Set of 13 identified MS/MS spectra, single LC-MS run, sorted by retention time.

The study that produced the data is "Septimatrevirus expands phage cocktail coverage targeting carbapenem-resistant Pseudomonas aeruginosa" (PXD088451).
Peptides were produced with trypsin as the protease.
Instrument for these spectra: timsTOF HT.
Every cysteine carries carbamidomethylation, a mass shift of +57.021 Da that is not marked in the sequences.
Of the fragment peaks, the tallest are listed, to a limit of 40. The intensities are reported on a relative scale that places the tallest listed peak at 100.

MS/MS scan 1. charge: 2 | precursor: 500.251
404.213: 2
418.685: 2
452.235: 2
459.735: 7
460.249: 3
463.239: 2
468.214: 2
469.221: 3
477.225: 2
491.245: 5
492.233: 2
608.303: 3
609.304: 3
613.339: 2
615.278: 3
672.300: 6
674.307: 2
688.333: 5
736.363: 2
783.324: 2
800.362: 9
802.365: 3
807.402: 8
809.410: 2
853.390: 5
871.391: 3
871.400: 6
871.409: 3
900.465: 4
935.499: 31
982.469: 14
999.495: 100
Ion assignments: 468.214 [y4], 615.278 [y5 +F], 672.300 [y6 +G], 800.362 [y7 +Q], 871.400 [y8 +A], 853.390 [b8], 404.213 [y4-CH4SO], 608.303 [y6-CH4SO], 736.363 [y7-CH4SO], 807.402 [y8-CH4SO], 418.685 [b8-NH3++], 491.245 [prec-H2O++], 999.495 [prec]
Call: KAQGFSSM[Oxidation]K
P(correct): 99%
Other possibilities: none close
Modifications: oxidation on M8; Elemental formula: C42H70N12O14S; Measured neutral mass: 998.487 Da

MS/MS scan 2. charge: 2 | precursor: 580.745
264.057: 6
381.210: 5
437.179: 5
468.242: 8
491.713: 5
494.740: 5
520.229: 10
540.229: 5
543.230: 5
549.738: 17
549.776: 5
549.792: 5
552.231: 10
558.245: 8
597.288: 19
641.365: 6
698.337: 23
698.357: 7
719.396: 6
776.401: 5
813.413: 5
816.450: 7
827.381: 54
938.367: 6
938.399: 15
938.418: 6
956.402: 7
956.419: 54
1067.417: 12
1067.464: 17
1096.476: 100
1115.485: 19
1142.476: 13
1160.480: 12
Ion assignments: 381.210 [y3 +FSK], 468.242 [y4 +S], 597.288 [y5 +E], 698.337 [y6 +T], 827.381 [y7 +E], 956.419 [y8 +E], 552.231 [y9++ +M[Oxidation]], 938.418 [y8-H2O], 520.229 [y9-CH4SO++], 543.230 [y9-H2O++], 1160.480 [prec]
Call: GM[Oxidation]EETESFSK
P(correct): 99%
Other possibilities: none close
Modifications: oxidation on M2; Elemental formula: C47H73N11O21S; Measured neutral mass: 1159.475 Da

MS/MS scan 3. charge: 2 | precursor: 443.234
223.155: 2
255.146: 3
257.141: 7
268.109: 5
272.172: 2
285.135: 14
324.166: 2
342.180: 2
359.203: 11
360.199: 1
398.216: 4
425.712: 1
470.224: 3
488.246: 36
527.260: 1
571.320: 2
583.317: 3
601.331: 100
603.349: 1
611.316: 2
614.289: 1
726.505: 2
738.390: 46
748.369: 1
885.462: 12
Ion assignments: 272.172 [y2 +PR], 359.203 [y3 +S], 488.246 [y4 +E], 601.331 [y5 +I], 738.390 [y6 +H], 285.135 [b2 +FH], 398.216 [b3 +I], 527.260 [b4 +E], 614.289 [b5 +S], 255.146 [y2-NH3], 342.180 [y3-NH3], 583.317 [y5-H2O], 257.141 [a2], 885.462 [prec]
Call: FHIESPR
P(correct): 99%
Other possibilities: none close
Modifications: none; Elemental formula: C40H60N12O11; Measured neutral mass: 884.453 Da

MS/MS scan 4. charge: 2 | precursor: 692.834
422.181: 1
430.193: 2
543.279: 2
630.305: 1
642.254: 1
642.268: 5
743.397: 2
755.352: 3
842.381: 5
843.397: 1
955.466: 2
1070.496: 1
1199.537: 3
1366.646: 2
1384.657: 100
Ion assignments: 422.181 [y3 +SCR], 642.268 [y5 +GY], 755.352 [y6 +L], 842.381 [y7 +S], 955.466 [y8 +L], 1070.496 [y9 +D], 1199.537 [y10 +E], 430.193 [b4], 543.279 [b5 +L], 630.305 [b6 +S], 743.397 [b7 +L], 1384.657 [prec]
Call: GKEDLSLGYSCR
P(correct): 99%
Other possibilities: none close
Modifications: only the fixed ones; Elemental formula: C57H93N17O21S; Measured neutral mass: 1383.653 Da

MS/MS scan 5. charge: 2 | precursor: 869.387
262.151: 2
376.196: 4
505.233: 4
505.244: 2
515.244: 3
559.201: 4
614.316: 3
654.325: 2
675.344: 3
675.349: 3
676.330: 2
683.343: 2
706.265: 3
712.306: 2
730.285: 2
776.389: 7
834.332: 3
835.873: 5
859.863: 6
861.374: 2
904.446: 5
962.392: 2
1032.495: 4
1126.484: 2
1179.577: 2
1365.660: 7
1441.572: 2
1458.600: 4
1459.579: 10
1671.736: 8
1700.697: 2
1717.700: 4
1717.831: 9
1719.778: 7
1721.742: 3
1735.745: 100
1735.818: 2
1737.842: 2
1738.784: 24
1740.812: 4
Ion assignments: 376.196 [y3 +SNR], 505.233 [y4 +E], 675.344 [y6 +GL], 776.389 [y7 +T], 904.446 [y8 +Q], 1032.495 [y9 +Q], 1179.577 [y10 +F], 654.325 [y11++ +Q], 559.201 [b5], 706.265 [b6 +F], 834.332 [b7 +Q], 962.392 [b8 +Q]
Call: DGEEQFQQTGLESNR
P(correct): 99%
Other possibilities: none close
Modifications: none; Elemental formula: C70H108N22O30; Measured neutral mass: 1736.759 Da

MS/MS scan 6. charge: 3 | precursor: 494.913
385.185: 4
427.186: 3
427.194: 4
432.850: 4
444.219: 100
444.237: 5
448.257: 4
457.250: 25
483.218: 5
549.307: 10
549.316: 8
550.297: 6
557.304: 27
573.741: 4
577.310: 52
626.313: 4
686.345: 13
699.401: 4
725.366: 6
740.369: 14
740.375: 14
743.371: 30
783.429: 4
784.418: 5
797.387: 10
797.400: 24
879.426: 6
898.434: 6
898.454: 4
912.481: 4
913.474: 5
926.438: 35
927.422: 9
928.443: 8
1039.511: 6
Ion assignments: 444.219 [y4], 557.304 [y5 +L], 686.345 [y6 +E], 743.371 [y7 +G], 577.310 [b5], 740.375 [b6 +Y], 797.400 [b7 +G], 926.438 [b8 +E], 1039.511 [b9 +L], 427.194 [y4-NH3], 725.366 [y7-H2O], 549.316 [a5]
Call: RLGSYYGELPGDR
P(correct): 90%
Other possibilities: none close
Modifications: none; Elemental formula: C65H99N19O21; Measured neutral mass: 1481.717 Da

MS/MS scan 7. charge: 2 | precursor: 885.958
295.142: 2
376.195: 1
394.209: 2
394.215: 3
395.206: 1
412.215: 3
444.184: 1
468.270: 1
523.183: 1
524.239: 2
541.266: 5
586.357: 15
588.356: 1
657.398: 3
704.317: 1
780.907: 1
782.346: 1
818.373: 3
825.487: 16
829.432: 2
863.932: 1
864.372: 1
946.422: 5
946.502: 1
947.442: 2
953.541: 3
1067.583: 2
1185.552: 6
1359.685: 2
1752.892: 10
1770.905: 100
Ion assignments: 586.357 [y5], 657.398 [y6 +A], 825.487 [y8 +PA], 953.541 [y9 +Q], 1067.583 [y10 +N], 1359.685 [y12 +EY], 412.215 [b4], 541.266 [b5 +E], 704.317 [b6 +Y], 818.373 [b7 +N], 946.422 [b8 +Q], 1185.552 [b11 +PAA], 468.270 [y9-H2O++], 295.142 [b3-H2O], 394.209 [b4-H2O], 524.239 [b5-NH3], 1770.905 [prec]
Call: NPTVEYNQPAAPLQTK
P(correct): 90%
Other possibilities: none close
Modifications: none; Elemental formula: C78H123N21O26; Measured neutral mass: 1769.901 Da

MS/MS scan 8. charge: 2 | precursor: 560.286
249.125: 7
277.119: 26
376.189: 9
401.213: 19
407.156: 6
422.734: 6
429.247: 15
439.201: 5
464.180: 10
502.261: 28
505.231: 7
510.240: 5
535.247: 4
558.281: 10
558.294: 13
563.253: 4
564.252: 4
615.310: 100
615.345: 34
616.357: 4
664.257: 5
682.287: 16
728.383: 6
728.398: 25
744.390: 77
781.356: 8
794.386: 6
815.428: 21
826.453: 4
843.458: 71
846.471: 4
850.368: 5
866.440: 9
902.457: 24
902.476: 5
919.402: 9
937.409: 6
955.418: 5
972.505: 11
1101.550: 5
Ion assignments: 401.213 [y3 +PER], 502.261 [y4 +T], 615.345 [y5 +L], 744.390 [y6 +E], 843.458 [y7 +V], 972.505 [y8 +E], 277.119 [b2 +FE], 376.189 [b3 +V], 505.231 [b4 +E], 249.125 [a2]
Call: FEVELTPER
P(correct): 99%
Other possibilities: none close
Modifications: none; Elemental formula: C50H78N12O17; Measured neutral mass: 1118.557 Da

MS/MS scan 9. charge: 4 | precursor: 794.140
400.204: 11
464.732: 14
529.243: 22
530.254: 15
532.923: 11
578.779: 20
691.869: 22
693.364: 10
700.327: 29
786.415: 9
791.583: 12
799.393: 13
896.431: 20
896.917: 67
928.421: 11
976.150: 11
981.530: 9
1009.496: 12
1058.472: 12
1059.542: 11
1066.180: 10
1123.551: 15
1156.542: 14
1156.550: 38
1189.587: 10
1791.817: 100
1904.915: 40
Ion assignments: 1791.817 [y17], 1904.915 [y18 +I], 1009.496 [y19++ +L], 1123.551 [y21++ +EV], 700.327 [b6], 799.393 [b7 +V], 400.204 [b7++], 529.243 [b9++ +EE], 1156.550 [b10 +V], 578.779 [b10++], 691.869 [b12++ +LI]
Call: RDEEVAVEEVLIPYAHGSDPEDVPGEPPK
P(correct): 90%
Other possibilities: none close
Modifications: none; Elemental formula: C139H213N35O50; Measured neutral mass: 3172.531 Da

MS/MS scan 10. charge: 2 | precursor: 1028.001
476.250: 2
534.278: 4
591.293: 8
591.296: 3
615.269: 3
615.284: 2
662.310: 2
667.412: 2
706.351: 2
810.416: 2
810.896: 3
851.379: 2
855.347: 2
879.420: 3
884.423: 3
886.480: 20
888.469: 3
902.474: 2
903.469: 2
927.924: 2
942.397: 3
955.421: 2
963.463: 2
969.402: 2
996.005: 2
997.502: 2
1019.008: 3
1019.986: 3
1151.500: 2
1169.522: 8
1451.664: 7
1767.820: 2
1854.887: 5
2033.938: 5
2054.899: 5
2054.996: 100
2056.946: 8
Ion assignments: 534.278 [y4], 591.293 [y5 +G], 886.480 [y8 +PVV], 810.896 [y15++], 1767.820 [y16 +F], 884.423 [y16++], 1854.887 [y17 +S], 927.924 [y17++], 855.347 [b8], 942.397 [b9 +S], 1169.522 [b11 +QV], 1151.500 [b11-H2O], 996.005 [prec-CH4SO++], 1019.008 [prec-H2O++], 2054.996 [prec]
Call: TVSFM[Oxidation]GSESQVPVVGLMDR
P(correct): 90%
Other possibilities: none close
Modifications: oxidation on M5; Elemental formula: C87H143N23O30S2; Measured neutral mass: 2053.987 Da

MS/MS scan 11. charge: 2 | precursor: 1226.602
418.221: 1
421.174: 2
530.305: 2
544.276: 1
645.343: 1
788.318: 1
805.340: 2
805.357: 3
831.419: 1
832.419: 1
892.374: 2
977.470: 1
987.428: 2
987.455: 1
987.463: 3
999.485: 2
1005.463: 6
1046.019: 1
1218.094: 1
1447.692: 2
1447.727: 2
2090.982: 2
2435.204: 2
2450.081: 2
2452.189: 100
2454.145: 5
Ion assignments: 418.221 [y3 +GWR], 645.343 [y5 +NL], 831.419 [y7 +DA], 1447.727 [y13], 421.174 [b4], 805.340 [b8], 892.374 [b9 +S], 1005.463 [b10 +L], 788.318 [b8-NH3], 987.455 [b10-H2O], 977.470 [a10], 1218.094 [prec-NH3++], 2452.189 [prec]
Call: YADAANQASLPGYTVVDANLGWR
P(correct): 90%
Other possibilities: none close
Modifications: none; Elemental formula: C109H162N30O35; Measured neutral mass: 2451.189 Da

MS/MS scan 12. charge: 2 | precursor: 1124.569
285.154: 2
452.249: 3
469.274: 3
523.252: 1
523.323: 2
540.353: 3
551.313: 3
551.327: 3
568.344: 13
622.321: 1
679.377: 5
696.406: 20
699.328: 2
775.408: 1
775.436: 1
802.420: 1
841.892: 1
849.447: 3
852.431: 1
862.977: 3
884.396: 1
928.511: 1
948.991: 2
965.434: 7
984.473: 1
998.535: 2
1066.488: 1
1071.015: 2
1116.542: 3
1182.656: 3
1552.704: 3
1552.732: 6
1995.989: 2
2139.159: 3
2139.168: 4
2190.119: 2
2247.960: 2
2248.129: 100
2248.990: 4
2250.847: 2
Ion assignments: 965.434 [y8], 1066.488 [y9 +T], 1552.732 [y13], 285.154 [b3 +GNL], 469.274 [b5 +LA], 568.344 [b6 +V], 696.406 [b7 +Q], 1182.656 [b11], 452.249 [b5-NH3], 551.313 [b6-NH3], 679.377 [b7-NH3], 775.436 [b8-H2O], 540.353 [a6], 2248.129 [prec]
Call: GNLLAVQPELFTPDYQSAER
P(correct): 90%
Other possibilities: none close
Modifications: none; Elemental formula: C100H154N26O33; Measured neutral mass: 2247.123 Da

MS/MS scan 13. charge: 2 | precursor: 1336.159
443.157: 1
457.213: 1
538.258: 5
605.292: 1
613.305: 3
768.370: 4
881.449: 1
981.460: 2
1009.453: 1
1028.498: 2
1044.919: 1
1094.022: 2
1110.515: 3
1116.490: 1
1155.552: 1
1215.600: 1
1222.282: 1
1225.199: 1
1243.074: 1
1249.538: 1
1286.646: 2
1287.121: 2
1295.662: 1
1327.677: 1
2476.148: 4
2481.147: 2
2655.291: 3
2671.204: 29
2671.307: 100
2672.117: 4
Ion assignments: 538.258 [y4], 768.370 [y6 +MV], 881.449 [y7 +I], 1155.552 [y21++], 605.292 [b5], 1009.453 [b8 +FQE], 1110.515 [b9 +T], 981.460 [a8], 2671.307 [prec]
Call: YVVENFQETPAVGDGLAIMVEAYR
P(correct): 90%
Other possibilities: none close
Modifications: none; Elemental formula: C120H183N29O38S; Measured neutral mass: 2670.303 Da